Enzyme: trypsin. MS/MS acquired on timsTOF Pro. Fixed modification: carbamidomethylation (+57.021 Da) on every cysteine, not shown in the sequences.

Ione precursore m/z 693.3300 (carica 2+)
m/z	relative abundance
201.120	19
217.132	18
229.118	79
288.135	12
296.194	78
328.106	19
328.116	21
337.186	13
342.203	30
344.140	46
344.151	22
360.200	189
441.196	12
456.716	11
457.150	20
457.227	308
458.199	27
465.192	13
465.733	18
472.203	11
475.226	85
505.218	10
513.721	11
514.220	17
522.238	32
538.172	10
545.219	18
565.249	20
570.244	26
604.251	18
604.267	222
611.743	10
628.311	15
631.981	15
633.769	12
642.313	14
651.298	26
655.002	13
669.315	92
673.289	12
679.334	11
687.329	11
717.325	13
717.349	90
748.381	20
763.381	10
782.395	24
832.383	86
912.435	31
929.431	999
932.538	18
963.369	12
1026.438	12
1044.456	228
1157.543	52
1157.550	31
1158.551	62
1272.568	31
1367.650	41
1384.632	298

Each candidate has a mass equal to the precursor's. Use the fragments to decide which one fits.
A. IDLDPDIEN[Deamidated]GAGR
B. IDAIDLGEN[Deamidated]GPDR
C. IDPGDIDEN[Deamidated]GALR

Candidate A: IDLDPDIEN[Deamidated]GAGR.

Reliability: 99%
Fragment annotation: y4 360.200 | y5 475.226 | y6 604.267 | y7 717.349 | y8 832.383 | y9 929.431 | y10 1044.456 | y11 1157.543 | y12 1272.568 | b2 229.118 | b3 342.203 | b4 457.227 | b6 669.315 | b7 782.395 | y5-NH3 458.199 | y10-H2O 1026.438 | y10-H2O++ 513.721 | y10-NH3++ 514.220 | b6-H2O 651.298 | a2 201.120 | DPD internal 328.116 | DLDP internal 441.196 | PDIEN[Deamidated] internal 570.244 | y11 13C 1158.551